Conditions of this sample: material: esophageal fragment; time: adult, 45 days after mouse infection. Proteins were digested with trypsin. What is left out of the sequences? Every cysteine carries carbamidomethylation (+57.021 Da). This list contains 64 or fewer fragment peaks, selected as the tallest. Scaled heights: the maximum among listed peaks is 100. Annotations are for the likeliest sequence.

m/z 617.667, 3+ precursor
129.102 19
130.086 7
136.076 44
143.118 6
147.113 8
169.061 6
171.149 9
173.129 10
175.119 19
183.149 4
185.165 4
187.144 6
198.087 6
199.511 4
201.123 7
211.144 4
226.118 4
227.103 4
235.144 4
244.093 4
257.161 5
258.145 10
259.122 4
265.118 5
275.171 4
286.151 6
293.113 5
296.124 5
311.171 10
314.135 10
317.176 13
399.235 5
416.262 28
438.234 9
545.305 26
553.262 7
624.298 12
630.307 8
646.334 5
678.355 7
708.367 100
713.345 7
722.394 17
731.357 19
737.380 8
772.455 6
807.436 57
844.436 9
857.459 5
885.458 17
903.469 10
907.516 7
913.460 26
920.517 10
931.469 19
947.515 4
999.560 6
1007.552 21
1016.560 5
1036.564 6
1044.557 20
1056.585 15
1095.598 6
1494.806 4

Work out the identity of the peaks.
708.367  y5
807.436  y6
136.076  imm Y
416.262  y3
545.305  y4
913.460  b9-H2O
1007.552  y8
1044.557  b10
175.119  y1
931.469  b9
731.357  b7
920.517  y7
173.129  LS-CO internal
258.145  b5^2
844.436  b8
630.307  b6
713.345  b7-H2O
201.123  LS internal
286.151  y2-NH3
293.113  YE internal
265.118  YE-CO internal
1016.560  a10
399.235  y3-NH3

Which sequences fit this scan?
  KLESGDTLSLVYELQR | confident

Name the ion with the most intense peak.
The peak at m/z 708.367 is the ion y5, which here means the last 5 residues (YELQR), charge 1+.

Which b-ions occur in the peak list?
b5, b6, b7, b8, b9 and b10.

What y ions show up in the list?
y1, y3, y4, y5, y6, y7 and y8.

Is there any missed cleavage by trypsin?
1, located after K1.